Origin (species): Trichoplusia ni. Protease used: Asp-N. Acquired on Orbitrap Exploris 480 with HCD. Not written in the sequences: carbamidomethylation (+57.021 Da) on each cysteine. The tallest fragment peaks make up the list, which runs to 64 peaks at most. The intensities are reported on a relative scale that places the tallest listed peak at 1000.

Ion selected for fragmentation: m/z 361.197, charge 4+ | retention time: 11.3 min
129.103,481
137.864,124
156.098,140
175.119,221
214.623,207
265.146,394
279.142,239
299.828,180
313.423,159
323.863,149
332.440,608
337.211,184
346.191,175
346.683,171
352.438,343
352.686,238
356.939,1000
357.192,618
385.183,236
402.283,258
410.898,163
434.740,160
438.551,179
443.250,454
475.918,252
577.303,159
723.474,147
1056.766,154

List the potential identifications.
1. DRREPDRDKVR (high, 99%)

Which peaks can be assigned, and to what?
- 356.939: p-17^4+
- 357.192: p-17^4+ isotope
- 332.440: y10^4+
- 443.250: y7^2+
- 402.283: y3
- 279.142: b4^2+
- 385.183: b6^2+
- 175.119: y1
- 214.623: b3^2+
- 337.211: y5^2+
- 434.740: y7-17^2+
- 577.303: y9-17^2+